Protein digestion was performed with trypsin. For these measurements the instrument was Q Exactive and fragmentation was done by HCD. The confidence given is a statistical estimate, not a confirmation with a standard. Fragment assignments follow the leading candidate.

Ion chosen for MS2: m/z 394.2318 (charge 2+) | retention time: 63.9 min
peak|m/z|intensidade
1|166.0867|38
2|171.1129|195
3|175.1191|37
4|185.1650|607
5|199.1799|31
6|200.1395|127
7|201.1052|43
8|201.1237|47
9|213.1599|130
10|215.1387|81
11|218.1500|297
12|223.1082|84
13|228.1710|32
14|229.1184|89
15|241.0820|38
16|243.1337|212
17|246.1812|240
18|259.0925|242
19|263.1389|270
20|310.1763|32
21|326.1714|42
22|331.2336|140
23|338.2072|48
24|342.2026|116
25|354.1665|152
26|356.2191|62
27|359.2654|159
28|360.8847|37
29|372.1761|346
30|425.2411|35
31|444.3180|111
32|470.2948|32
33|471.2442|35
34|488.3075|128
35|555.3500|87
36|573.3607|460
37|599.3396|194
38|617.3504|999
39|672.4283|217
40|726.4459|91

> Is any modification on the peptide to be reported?
No, there is none to report.

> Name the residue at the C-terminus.
That is lysine (K).

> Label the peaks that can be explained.
y(2) (246.1812) | y(3) (359.2654) | y(4) (488.3075) | y(5) (617.3504) | b(2) (171.1129) | y(2)-H2O (228.1710) | y(4)-H2O (470.2948) | y(5)-H2O (599.3396) | int(IEE-H2O) (354.1665) | int(IEE) (372.1761) | int(EELV) (471.2442)

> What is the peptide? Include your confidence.
GIEELVK
ID confidence: 95%
Likely co-fragmented peptide: LVELIAK (2+, m/z 393.26): b(2) (213.1599) | y(2) (218.1500) | y(3) (331.2336) | b(3) (342.2026) | y(4) (444.3180) | y(5) (573.3607) | y(6) (672.4283)